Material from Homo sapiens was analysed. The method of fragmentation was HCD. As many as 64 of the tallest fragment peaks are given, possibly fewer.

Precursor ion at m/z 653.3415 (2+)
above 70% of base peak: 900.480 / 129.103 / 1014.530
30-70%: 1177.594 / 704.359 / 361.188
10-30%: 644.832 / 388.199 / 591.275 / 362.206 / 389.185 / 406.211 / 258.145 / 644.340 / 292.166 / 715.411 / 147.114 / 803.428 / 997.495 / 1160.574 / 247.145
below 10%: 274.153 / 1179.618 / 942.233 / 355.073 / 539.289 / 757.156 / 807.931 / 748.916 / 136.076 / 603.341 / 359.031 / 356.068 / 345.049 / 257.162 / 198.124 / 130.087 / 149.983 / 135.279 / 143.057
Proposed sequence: KYNPVLNDSQK
Certainty: 99%
PTMs: none
Molecular formula: C57H92N16O19
Mass error: -3.1 ppm
Bonds covered: 8 of 10
Species: Homo sapiens
Interpreted peaks: 129.103 = y1-H2O, 130.087 = y1-NH3, 136.076 = immonium Y, 147.114 = y1, 257.162 = y2-H2O, 258.145 = y2-NH3, 274.153 = b2-H2O, 292.166 = b2, 362.206 = y3, 388.199 = b3-H2O, 389.185 = b3-NH3, 406.211 = b3, 591.275 = y5, 644.340 = p-H2O^2+, 644.832 = p-NH3^2+, 704.359 = y6, 715.411 = b6, 803.428 = y7, 900.480 = y8, 997.495 = y9-NH3, 1014.530 = y9, 1160.574 = y10-NH3, 1177.594 = y10